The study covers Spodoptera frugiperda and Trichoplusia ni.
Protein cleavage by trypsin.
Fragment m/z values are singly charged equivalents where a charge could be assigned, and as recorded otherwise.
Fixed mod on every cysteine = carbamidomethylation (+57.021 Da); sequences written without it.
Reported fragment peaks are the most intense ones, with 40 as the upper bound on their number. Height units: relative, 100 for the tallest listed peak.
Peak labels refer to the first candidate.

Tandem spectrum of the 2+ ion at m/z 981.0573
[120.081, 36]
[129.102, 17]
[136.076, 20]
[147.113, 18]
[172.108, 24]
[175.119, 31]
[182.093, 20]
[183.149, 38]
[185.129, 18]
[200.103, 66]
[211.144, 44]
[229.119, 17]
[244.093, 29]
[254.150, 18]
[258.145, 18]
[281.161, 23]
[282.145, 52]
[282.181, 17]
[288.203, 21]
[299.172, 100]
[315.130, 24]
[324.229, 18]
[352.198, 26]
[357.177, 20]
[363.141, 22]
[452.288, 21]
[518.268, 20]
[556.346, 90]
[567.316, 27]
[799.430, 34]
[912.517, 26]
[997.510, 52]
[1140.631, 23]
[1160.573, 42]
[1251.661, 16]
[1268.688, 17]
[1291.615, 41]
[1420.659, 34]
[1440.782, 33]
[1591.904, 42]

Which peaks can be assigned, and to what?
y1 +K (147.11) | y5 (556.35) | y7 +NE (799.43) | y8 +I (912.52) | y10 +DI (1140.63) | y11 +Q (1268.69) | y14 +PLL (1591.90) | b2 +QA (200.10) | b3 +V (299.17) | y1-H2O (129.10) | y2-NH3 (258.15) | y11-NH3 (1251.66) | b2-H2O (182.09) | b3-H2O (281.16) | b3-NH3 (282.15) | b4-H2O (352.20) | a2 (172.11) | int PL-CO (183.15) | int AL (185.13) | int PL (211.14) | int DI (229.12) | int QD (244.09) | int APL (282.18) | int PLL (324.23) | int LQD (357.18) | int PLLQ (452.29) | int PLLQD (567.32)

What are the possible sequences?
* QAVAPLLQDIINEPALQK (prob. 0.99)

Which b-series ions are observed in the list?
b2 and b3.

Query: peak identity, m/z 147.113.
The peak at m/z 147.113 is y1: the last residue (K), charge 1+.

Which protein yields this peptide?
Conserved oligomeric Golgi complex subunit 2 (LOC118275445, A0A9R0DDW1, Spodoptera frugiperda), residues 243 to 260 (shared; other genes: 1).

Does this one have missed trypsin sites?
No missed sites.